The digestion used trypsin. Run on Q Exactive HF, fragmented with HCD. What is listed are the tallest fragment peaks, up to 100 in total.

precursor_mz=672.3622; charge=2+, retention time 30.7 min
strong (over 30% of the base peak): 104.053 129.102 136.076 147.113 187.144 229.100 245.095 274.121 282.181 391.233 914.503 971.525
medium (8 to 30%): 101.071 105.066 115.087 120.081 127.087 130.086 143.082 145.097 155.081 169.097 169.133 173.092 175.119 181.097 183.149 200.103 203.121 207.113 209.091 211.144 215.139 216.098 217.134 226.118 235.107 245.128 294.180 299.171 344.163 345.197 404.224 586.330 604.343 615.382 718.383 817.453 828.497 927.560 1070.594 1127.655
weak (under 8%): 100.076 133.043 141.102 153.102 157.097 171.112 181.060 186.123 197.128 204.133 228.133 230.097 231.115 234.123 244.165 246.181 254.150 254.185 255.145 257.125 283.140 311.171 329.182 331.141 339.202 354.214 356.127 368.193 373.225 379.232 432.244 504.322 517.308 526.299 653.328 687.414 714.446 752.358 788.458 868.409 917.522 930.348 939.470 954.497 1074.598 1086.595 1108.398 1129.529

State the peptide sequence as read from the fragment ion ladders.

Converting the precursor at m/z 672.3622 (2+) to neutral mass gives 1342.710 Da.

y ladder, read from the C-terminal end, beginning with water plus a proton (19.018):
y1 175.119: +156.101 = R
y? 404.224: +229.105 = a mass that would fit Q + T
y? 517.308: +113.084 = L/I
y? 604.343: +87.035 = S
y? 718.383: +114.040 = N
y? 817.453: +99.070 = V
y? 914.503: +97.050 = P
y? 971.525: +57.022 = G
y? 1070.594: +99.069 = V
Beyond the last y ion, up to the whole peptide (MH+): 273.12 = a mass that would fit S + W

b series, N-terminal end first, starting from the mass of a proton (1.007):
b2 143.082: +142.075 = tentatively A + A
b3 274.121: +131.039 = M

Combined: {142.075}MVGPVNSL{229.105}R. These steps give only the mass of each gap. Mass does not tell L from I, so L stands for either.

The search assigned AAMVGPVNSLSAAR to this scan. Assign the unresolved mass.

AA weighs 142.074, for the gap of 142.075.
SAA weighs 229.106, for the gap of 229.105.
Calculated mass 1342.703 Da; observed 1342.710 Da.

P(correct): 0.99
Fragment ions:
m/z 104.053: imm M
m/z 115.087: a2
m/z 143.082: b2
m/z 175.119: y1
m/z 254.150: int. VGP
m/z 274.121: b3
m/z 311.171: int. PVN
m/z 368.193: int. GPVN
m/z 404.224: y4
m/z 517.308: y5
m/z 586.330: y6-H2O
m/z 604.343: y6
m/z 718.383: y7
m/z 817.453: y8
m/z 914.503: y9
m/z 954.497: y10-NH3
m/z 971.525: y10
m/z 1070.594: y11